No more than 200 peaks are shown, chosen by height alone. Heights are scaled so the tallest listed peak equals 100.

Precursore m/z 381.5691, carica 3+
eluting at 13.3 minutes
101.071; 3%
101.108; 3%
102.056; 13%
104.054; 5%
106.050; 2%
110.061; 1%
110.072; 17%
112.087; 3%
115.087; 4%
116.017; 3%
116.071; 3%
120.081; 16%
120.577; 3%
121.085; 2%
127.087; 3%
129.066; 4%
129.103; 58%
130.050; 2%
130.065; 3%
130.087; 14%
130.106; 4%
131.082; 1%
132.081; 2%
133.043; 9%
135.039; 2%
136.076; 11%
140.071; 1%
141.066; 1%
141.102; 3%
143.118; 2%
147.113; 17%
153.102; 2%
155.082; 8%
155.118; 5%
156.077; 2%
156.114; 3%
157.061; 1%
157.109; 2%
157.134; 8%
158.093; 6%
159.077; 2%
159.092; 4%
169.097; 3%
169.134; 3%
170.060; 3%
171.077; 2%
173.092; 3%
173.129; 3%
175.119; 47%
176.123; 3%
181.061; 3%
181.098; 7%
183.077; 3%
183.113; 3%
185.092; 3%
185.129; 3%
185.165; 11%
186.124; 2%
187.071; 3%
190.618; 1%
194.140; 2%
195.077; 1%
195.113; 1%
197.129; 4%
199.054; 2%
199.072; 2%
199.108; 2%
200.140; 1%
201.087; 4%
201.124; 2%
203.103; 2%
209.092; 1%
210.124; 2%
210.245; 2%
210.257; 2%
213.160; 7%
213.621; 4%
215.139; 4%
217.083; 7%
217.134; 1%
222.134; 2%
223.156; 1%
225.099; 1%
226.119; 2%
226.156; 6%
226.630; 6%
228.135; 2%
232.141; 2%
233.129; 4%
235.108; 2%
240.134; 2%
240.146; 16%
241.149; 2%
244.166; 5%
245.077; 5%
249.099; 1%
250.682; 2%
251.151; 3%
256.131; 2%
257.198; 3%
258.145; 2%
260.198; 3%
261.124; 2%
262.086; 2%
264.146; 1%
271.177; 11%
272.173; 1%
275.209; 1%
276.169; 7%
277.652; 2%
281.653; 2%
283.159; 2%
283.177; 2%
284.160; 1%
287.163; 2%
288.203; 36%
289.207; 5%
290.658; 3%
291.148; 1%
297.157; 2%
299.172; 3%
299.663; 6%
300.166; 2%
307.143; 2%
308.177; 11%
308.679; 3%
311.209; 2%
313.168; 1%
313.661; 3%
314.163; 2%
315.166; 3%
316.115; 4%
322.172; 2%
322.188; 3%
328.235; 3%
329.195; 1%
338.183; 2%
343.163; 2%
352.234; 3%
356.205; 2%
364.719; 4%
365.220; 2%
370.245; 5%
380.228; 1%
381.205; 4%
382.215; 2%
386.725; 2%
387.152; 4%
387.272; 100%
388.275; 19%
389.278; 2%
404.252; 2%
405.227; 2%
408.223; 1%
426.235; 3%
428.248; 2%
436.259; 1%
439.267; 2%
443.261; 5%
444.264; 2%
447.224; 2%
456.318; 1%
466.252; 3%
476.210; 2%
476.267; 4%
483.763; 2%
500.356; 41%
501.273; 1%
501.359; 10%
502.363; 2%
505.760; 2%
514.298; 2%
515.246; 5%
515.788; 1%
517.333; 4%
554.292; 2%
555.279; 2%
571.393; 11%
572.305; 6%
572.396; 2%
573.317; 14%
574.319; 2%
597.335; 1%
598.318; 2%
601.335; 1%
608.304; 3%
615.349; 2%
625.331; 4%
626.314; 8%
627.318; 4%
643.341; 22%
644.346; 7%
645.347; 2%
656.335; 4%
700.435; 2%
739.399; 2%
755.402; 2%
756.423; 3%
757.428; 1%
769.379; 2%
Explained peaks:
175.119	y1
288.203	y2
387.272	y3
194.140	y3 2+
500.356	y4
250.682	y4 2+
571.393	y5
700.435	y6
257.198	b2
129.103	b2 2+
328.235	b3
443.261	b4
222.134	b4 2+
572.305	b5
643.341	b6
322.172	b6 2+
756.423	b7
428.248	b8 2+
157.109	y1-H2O
158.093	y1-NH3
271.177	y2-NH3
370.245	y3-NH3
311.209	b3-NH3
426.235	b4-NH3
213.621	b4-NH3 2+
554.292	b5-H2O
555.279	b5-NH3
277.652	b5-H2O 2+
625.331	b6-H2O
626.314	b6-NH3
313.168	b6-H2O 2+
313.661	b6-NH3 2+
739.399	b7-NH3
101.108	a1
615.349	a6
157.134	int(AI-CO)
159.077	int(AD-CO)
173.092	int(EA-CO)
183.077	int(EA-H2O)
185.129	int(AI)
185.165	int(IV-CO)
187.071	int(AD)
200.140	int(KA)
201.087	int(EA)
213.160	int(IV)
217.083	int(DE-CO)
245.077	int(DE)
315.166	int(KAD)
316.115	int(ADE)
387.152	int(ADEA)
102.056	imm. E
112.087	imm. R-NH3
176.123	y1 isotope
289.207	y2 isotope
314.163	b6-NH3 2+ isotope
388.275	y3 isotope
389.278	y3 2nd isotope
444.264	b4 isotope
501.359	y4 isotope
502.363	y4 2nd isotope
572.396	y5 isotope
627.318	b6-NH3 isotope
644.346	b6 isotope
645.347	b6 2nd isotope
757.428	b7 isotope
Match: KKADEAIVLR
Conf.: near certain
Formula: C50H91N15O15 | Mass error: +3.1 ppm | Matched intensity: 56% | Bonds covered: 8 of 9 | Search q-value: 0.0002 | Stretches of unproven order: none

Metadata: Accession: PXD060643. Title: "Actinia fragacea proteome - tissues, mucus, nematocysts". The sample comes from Actinia fragacea. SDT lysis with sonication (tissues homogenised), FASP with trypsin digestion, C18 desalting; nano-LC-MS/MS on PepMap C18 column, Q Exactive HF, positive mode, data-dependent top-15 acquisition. enzyme=trypsin. Measured on Q Exactive HF (HCD).